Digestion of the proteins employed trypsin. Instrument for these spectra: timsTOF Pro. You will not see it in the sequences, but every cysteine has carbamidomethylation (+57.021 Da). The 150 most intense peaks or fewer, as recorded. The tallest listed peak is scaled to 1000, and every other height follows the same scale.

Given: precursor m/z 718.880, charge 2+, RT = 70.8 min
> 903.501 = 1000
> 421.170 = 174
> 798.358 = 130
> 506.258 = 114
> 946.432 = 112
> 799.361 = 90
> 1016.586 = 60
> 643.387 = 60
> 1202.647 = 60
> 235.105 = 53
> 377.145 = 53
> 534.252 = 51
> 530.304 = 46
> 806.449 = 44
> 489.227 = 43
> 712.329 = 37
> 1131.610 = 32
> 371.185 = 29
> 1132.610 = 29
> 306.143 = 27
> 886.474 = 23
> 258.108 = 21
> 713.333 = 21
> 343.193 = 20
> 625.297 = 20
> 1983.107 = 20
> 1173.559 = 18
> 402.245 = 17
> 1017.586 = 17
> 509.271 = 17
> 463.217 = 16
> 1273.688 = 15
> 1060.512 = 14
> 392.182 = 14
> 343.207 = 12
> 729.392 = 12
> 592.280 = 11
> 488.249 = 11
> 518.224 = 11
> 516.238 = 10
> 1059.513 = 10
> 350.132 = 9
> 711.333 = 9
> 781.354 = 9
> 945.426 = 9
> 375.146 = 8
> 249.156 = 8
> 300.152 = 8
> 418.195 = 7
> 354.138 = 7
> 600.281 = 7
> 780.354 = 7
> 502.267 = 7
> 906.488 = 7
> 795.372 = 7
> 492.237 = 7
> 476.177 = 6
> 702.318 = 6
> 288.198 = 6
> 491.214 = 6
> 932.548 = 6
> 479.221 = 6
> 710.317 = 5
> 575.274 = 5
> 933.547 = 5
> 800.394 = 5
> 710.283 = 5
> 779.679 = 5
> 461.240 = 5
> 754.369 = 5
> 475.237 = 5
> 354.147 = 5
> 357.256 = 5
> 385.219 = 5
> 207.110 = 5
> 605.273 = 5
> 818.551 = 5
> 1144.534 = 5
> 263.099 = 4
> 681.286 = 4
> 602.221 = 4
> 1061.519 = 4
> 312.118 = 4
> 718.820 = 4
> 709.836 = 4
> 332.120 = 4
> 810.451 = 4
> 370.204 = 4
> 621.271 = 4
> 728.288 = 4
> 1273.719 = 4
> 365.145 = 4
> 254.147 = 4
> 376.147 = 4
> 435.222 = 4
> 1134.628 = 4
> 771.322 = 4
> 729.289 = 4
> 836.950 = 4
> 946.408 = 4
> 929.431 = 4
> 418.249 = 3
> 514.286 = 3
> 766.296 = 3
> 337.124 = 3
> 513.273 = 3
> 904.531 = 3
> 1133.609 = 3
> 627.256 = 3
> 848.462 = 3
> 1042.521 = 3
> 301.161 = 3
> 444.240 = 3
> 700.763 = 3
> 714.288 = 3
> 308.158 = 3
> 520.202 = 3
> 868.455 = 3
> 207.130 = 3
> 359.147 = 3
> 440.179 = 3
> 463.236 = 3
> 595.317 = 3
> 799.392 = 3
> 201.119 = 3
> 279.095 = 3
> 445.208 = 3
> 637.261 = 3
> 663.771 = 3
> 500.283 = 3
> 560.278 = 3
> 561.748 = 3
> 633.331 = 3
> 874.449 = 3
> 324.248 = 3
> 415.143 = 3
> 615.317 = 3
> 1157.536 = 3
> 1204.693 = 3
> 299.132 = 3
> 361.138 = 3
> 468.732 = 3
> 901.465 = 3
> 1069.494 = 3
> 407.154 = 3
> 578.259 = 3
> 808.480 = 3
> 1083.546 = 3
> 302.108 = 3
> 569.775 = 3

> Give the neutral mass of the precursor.
That works out to 1435.745 Da: (m/z − 1.00728) × 2.

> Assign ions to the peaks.
903.501 = y7; 421.170 = b4; 506.258 = a5; 1016.586 = y8; 643.387 = y5; 1202.647 = y10; 235.105 = b2; 534.252 = b5; 530.304 = y4; 806.449 = y6; 1131.610 = y9; 1132.610 = y9 iso1; 306.143 = b3; 886.474 = y7-NH3; 258.108 = internal AAD; 402.245 = y3; 1017.586 = y8 iso1; 1273.688 = y11; 729.392 = internal PYLQNL; 300.152 = internal ADI; 502.267 = internal PYLQ; 288.198 = y2; 385.219 = y3-NH3; 207.110 = a2; 513.273 = y4-NH3; 1133.609 = y9 iso2; 500.283 = y8-NH3++

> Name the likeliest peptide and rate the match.
YAADIPYLQNLR
Estimated confidence: 99%
Probable second peptide in the scan: DFNLFSSDGYAAK, 2+, precursor 717.83. Ions: 263.099 = b2; 377.145 = b3; 509.271 = y5; 711.333 = y7; 798.358 = y8; 945.426 = y9